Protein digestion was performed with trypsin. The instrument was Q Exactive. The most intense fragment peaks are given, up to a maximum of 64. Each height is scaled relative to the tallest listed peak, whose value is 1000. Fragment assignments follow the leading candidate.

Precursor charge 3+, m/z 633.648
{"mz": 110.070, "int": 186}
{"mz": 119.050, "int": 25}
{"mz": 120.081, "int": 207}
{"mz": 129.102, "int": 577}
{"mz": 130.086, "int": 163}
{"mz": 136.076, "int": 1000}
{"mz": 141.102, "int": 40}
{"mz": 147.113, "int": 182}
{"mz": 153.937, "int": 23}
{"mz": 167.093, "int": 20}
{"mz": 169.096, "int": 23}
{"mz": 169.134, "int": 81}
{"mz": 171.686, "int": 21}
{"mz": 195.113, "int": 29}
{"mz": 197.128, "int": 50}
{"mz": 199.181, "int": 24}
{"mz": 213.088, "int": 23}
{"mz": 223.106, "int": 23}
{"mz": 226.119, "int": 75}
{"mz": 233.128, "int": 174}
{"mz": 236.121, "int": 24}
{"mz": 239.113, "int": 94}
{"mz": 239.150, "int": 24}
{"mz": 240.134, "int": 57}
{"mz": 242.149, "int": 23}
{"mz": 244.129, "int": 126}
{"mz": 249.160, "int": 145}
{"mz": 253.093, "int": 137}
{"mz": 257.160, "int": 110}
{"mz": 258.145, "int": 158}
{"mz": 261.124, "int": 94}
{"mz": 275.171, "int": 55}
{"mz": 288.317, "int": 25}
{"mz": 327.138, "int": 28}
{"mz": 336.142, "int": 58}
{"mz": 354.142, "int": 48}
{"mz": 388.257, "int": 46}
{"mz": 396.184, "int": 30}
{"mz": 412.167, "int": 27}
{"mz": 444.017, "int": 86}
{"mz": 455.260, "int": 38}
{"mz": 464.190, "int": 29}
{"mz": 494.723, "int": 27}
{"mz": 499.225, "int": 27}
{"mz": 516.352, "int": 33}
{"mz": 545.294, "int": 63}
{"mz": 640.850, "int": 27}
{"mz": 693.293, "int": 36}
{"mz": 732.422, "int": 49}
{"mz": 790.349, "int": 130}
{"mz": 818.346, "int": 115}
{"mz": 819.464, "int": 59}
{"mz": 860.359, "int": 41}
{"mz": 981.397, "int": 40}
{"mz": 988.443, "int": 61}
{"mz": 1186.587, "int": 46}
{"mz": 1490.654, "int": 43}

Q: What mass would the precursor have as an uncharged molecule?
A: A neutral mass of 1897.922 Da follows from (m/z − 1.00728) × 3.

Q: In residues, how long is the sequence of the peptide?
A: The peptide is 16 residues long.

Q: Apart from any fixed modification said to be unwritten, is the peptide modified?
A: No, none.

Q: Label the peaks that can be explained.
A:
147.113 → y1 +K
275.171 → y2 +Q
388.257 → y3 +I
516.352 → y4 +K
732.422 → y6 +TD
819.464 → y7 +S
1186.587 → y10 +GFY
197.128 → b2 +VP
129.102 → y1-H2O
130.086 → y1-NH3
257.160 → y2-H2O
258.145 → y2-NH3
169.134 → a2
233.128 → PY-CO internal
239.113 → TH internal
242.149 → IQ internal
244.129 → DK internal
253.093 → HD internal
261.124 → PY internal
354.142 → THD internal
110.070 → immonium H
120.081 → immonium F
136.076 → immonium Y

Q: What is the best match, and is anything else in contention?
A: VPYTHDGFYSTDKIQK (0.99)

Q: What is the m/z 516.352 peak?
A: mz=516.352; ion=y4; description=the last 4 residues (KIQK), charge 1+

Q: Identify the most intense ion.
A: At m/z 136.076: immonium Y, corresponding to the immonium ion of tyrosine.

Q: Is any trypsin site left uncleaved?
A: The chain stayed uncut after K13, which makes 1.